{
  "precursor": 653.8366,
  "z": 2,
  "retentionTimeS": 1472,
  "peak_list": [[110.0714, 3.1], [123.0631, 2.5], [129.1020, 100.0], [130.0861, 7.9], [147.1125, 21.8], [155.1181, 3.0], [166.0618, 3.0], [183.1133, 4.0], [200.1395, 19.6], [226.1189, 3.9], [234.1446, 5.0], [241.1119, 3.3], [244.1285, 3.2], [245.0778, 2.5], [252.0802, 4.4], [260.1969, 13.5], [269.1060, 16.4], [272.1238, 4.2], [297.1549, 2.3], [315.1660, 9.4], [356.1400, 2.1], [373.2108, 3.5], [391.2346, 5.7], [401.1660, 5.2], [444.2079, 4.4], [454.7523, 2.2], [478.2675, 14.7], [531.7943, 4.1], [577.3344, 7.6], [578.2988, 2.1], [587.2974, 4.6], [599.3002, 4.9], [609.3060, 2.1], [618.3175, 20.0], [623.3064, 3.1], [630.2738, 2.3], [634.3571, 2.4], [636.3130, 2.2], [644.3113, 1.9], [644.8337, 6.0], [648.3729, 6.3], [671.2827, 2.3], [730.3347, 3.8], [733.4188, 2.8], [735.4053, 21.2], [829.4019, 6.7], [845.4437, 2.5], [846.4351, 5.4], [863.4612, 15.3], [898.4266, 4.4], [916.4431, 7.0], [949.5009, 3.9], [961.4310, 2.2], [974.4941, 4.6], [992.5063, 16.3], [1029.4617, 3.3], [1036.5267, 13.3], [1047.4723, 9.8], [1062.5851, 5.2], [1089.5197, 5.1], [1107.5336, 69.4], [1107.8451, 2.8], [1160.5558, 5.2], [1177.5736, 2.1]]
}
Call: AKDEQSAVSMLK (confident, 99%)
Modifications: none | Precursor mass error: -0.9 ppm | Bonds covered: 11 of 11 | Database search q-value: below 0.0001 | Measured neutral mass: 1305.659 Da | Residues whose order the peaks leave open: none
Assignments: y1 147.1125; y2 260.1969; y3 391.2346; y4 478.2675; y5 577.3344; y6 648.3729; y7 735.4053; y8 863.4612; y9 992.5063; y10 1107.5336; y11 2+ 618.3175; b2 200.1395; b3 315.1660; b4 444.2079; b7 730.3347; b8 829.4019; b9 916.4431; b10 1047.4723; b11 1160.5558; y1-H2O 129.1020; y1-NH3 130.0861; y8-NH3 846.4351; y9-H2O 974.4941; y10-H2O 1089.5197; y11-H2O 2+ 609.3060; b2-NH3 183.1133; b3-H2O 297.1549; b9-H2O 898.4266; b10-H2O 1029.4617; precursor-H2O 2+ 644.8337; KD internal 244.1285; DE internal 245.0778
Looks chimeric with: MHSSEVGPFVSK (2+), giving y2 234.1446; b2 269.1060; b3 356.1400; y6 634.3571; b6 671.2827; y7 733.4188; y9 949.5009; y10 1036.5267

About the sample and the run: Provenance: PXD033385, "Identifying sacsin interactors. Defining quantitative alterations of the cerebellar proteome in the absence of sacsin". Species in the dataset: Homo sapiens and Mus musculus. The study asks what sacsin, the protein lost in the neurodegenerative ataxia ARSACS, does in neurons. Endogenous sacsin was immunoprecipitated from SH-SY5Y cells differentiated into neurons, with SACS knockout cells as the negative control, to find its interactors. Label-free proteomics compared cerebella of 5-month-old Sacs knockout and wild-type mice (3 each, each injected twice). The sample: strain: C57BL/6; material: cerebellum; genotype: wild type; extract: whole tissue lysate (8 M urea); method: Orbitrap Exploris 480. Digestion of the proteins employed trypsin. The data were collected using HCD fragmentation.